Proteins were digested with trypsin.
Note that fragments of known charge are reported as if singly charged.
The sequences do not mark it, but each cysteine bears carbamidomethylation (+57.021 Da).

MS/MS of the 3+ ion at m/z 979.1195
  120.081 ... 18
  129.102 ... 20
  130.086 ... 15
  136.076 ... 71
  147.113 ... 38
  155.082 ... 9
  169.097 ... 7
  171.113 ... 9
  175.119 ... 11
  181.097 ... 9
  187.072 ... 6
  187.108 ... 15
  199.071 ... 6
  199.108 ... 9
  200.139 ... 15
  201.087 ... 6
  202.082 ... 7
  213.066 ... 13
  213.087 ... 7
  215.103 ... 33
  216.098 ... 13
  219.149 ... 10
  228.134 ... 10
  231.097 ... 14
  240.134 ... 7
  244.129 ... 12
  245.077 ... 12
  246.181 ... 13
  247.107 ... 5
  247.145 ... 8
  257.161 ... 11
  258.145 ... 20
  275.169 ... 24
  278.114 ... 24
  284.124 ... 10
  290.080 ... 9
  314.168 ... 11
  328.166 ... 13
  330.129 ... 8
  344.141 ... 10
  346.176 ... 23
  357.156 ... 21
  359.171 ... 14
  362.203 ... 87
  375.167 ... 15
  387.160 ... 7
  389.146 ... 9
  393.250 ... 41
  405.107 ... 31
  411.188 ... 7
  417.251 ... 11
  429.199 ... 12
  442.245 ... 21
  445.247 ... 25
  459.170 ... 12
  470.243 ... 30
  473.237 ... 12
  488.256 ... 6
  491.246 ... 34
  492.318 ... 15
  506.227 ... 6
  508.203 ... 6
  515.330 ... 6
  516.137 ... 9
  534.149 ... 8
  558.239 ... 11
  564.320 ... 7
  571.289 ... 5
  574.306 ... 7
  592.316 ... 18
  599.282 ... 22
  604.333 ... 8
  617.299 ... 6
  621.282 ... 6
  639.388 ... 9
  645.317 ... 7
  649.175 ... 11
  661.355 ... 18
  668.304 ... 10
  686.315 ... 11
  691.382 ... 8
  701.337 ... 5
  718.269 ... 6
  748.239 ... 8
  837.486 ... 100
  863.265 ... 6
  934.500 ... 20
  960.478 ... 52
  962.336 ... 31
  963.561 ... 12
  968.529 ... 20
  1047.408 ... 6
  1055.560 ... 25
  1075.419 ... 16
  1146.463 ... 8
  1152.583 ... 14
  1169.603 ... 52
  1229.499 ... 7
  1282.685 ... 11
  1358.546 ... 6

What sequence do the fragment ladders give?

Converting the precursor at m/z 979.1195 (3+) to neutral mass gives 2934.337 Da.

y ions: C-terminus first, starting mass water plus a proton (19.018):
y1 147.113: +128.095 = K
y2 246.181: +99.068 = V
y3 393.250: +147.069 = F
y4 492.318: +99.068 = V
y5 639.388: +147.070 = F
y7 837.486: +198.098 = a gap consistent with P + T
y8 968.529: +131.043 = M
y9 1055.560: +87.031 = S
y10 1169.603: +114.043 = N
y11 1282.685: +113.082 = L/I
MH+ exceeds the last y ion by 1652.66, corresponding to a gap of unknown composition

The b-ion series, read from the N-terminus, with a start of 1.007 (one proton):
b2 215.103: +214.096 = a gap consistent with D + V
b3 314.168: +99.065 = V
b4 429.199: +115.031 = D
b5 558.239: +129.040 = E
b6 718.269: +160.030 = C(+57.02)
b8 962.336: +244.067 = a gap consistent with D + E
b9 1075.419: +113.083 = L/I
b10 1146.463: +71.044 = A

From b 1146.463, y 1282.685 and the neutral mass: 507.20 = a gap of unknown composition

Combined: [214.096]VDEC[244.067]LA[507.20]LNSM[198.098]FVFVK. These steps give only the mass of each gap. L = Leu or Ile.

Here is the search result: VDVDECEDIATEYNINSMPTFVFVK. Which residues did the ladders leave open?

214.096 Da is VD, whose residues add up to 214.095.
244.067 Da is ED, whose residues add up to 244.070.
507.20 Da is TEYN, whose residues add up to 507.197.
198.098 Da is PT, whose residues add up to 198.100.
The peptide's calculated mass is 2934.330 Da.

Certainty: 99%
Fragment ions: 120.081 F immonium | 129.102 y1-H2O | 130.086 y1-NH3 | 136.076 Y immonium | 147.113 y1 | 171.113 internal-PT-CO | 181.097 internal-PT-H2O | 187.108 a2 | 199.108 internal-PT | 200.139 internal-NI-CO | 202.082 internal-NS | 213.087 internal-TE-H2O | 215.103 b2 | 219.149 internal-FV-CO | 228.134 internal-NI | 231.097 internal-TE | 245.077 internal-DE | 246.181 y2 | 247.145 internal-FV | 278.114 internal-YN | 290.080 internal-EC | 314.168 b3 | 328.166 internal-PTF-H2O | 330.129 internal-DVD | 346.176 internal-PTF | 362.203 y6-NH3^2 | 393.250 y3 | 405.107 internal-DEC | 411.188 b4-H2O | 429.199 b4 | 445.247 internal-PTFV | 459.170 internal-DVDE | 492.318 y4 | 508.203 internal-TEYN | 534.149 internal-DECE | 558.239 b5 | 592.316 internal-PTFVF | 639.388 y5 | 691.382 internal-PTFVFV | 718.269 b6 | 837.486 y7 | 962.336 b8 | 968.529 y8 | 1055.560 y9 | 1075.419 b9 | 1146.463 b10 | 1152.583 y10-NH3 | 1169.603 y10 | 1229.499 b11-H2O | 1282.685 y11 | 1358.546 b12-H2O